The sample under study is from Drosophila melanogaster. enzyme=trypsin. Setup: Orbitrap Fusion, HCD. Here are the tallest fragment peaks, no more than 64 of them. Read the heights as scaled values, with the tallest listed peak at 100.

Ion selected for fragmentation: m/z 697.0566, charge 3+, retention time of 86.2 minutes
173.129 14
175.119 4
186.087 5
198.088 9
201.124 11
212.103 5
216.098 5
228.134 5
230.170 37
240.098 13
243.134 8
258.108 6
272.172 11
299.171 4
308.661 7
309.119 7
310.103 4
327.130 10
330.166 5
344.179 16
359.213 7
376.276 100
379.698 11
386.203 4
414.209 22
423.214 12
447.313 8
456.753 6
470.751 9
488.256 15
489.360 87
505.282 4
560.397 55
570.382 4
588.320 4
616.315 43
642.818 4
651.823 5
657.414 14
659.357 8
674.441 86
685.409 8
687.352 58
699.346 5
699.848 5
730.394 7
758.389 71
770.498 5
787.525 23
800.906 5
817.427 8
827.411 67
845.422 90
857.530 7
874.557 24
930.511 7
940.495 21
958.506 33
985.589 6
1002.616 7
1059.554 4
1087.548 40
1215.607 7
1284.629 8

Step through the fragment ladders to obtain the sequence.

Neutral precursor mass: 2088.148 Da, from m/z 697.0566 at charge 3+.

y series read C-terminus first; origin at water plus a proton (19.018):
y1 376.276: +357.258 = K(+229.16)
y2 489.360: +113.084 = L/I
y3 560.397: +71.037 = A
y4 674.441: +114.044 = N
y5 787.525: +113.084 = L/I
y6 874.557: +87.032 = S
y7 1002.616: +128.059 = Q
From the last y ion to the whole peptide (MH+): 1086.54 = a gap, not read here

b ladder from the N-terminus, baseline proton = 1.007:
b1 359.213: +358.206 = E with the terminal +229.16
b2 488.256: +129.043 = E
b3 616.315: +128.059 = Q
b4 687.352: +71.037 = A
b5 758.389: +71.037 = A
b6 845.422: +87.033 = S
b7 958.506: +113.084 = L/I
b8 1087.548: +129.042 = E
b9 1215.607: +128.059 = Q

Peptide: (+229.16)-EEQAASLEQSLNALK(+229.16) | calculated mass: 2088.147 Da. The steps do not tell L from I, so the letters chosen there are not shown by the ladders.

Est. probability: 99%
Fragment annotation: internal-SL-CO (173.129); internal-NA (186.087); internal-QS-H2O (198.088); internal-SL (201.124); internal-QS (216.098); internal-LN (228.134); intact tag (230.170); internal-EQ-H2O (240.098); internal-LE (243.134); internal-EQ (258.108); internal-LNA (299.171); internal-SLE (330.166); b1 (359.213); y1 (376.276); internal-SLNA (386.203); b2 (488.256); y2 (489.360); y3 (560.397); a3 (588.320); b3 (616.315); y4-NH3 (657.414); a4 (659.357); y4 (674.441); b4 (687.352); a5 (730.394); b5 (758.389); y5-NH3 (770.498); y5 (787.525); a6 (817.427); b6-H2O (827.411); b6 (845.422); y6-NH3 (857.530); y6 (874.557); a7 (930.511); b7-H2O (940.495); b7 (958.506); y7-NH3 (985.589); y7 (1002.616); a8 (1059.554); b8 (1087.548); b9 (1215.607); b10-H2O (1284.629)